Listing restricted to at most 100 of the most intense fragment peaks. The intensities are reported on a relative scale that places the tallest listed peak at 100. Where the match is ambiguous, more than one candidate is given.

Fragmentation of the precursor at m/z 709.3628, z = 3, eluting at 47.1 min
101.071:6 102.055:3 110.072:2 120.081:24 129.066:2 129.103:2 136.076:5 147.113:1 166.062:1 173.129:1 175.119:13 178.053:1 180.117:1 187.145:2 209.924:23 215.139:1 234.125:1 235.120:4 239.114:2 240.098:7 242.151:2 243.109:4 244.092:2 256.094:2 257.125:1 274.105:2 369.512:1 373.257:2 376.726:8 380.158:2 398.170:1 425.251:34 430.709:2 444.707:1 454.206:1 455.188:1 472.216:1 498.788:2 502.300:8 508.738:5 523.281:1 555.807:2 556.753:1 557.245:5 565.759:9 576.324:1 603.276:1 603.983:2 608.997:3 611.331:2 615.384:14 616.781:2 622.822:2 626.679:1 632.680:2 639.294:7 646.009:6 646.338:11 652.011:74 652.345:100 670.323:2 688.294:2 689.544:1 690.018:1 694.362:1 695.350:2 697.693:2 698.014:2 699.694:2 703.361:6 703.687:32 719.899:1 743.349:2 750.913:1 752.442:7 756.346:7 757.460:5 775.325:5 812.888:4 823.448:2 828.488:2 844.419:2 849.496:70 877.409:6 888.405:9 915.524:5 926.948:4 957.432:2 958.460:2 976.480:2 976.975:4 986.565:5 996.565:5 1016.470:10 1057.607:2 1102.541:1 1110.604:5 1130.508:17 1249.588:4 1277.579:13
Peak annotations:
- 175.119: y1 +R
- 373.257: y3 +VV
- 502.300: y4 +E
- 615.384: y5 +I
- 752.442: y6 +H
- 376.726: y6++
- 849.496: y7 +P
- 425.251: y7++
- 996.565: y8 +F
- 498.788: y8++
- 1110.604: y9 +N
- 555.807: y9++
- 719.899: y12++ +SLQ
- 608.997: y15+++ +RET
- 652.011: y16+++ +E
- 688.294: b6
- 775.325: b7 +S
- 888.405: b8 +L
- 444.707: b8++
- 1016.470: b9 +Q
- 508.738: b9++
- 1130.508: b10 +N
- 565.759: b10++
- 1277.579: b11 +F
- 639.294: b11++
- 756.346: b13++ +PH
- 812.888: b14++ +I
- 877.409: b15++ +E
- 926.948: b16++ +V
- 976.480: b17++ +V
- 556.753: b10-H2O++
- 557.245: b10-NH3++
- 274.105: a3
- 1249.588: a11
- 703.361: p-H2O+++
- 703.687: p-NH3+++
- 235.120: int(PH)
- 242.151: int(LQ)
- 243.109: int(QN)
- 101.071: imm. Q
- 102.055: imm. E
- 110.072: imm. H
- 120.081: imm. F
- 652.345: y16+++ 13C
- 976.975: b17++ 13C
Putative peptide: GDERETSLQNFPHIEVVR (confident)
Modified residues: none
Calculated monoisotopic mass: 2125.0552 Da
Explained intensity: 80%
Bonds covered: 14 of 17
Protein's organism: Homo sapiens
Order not shown by the fragments: G1-D2, R4-T6

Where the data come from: Organism(s): Homo sapiens. Experimental condition: strain: U2OS; material: cells; method: Q Exactive HF; fraction: F3. The proteins underwent trypsin digestion. The technique used to fragment the peptides was HCD.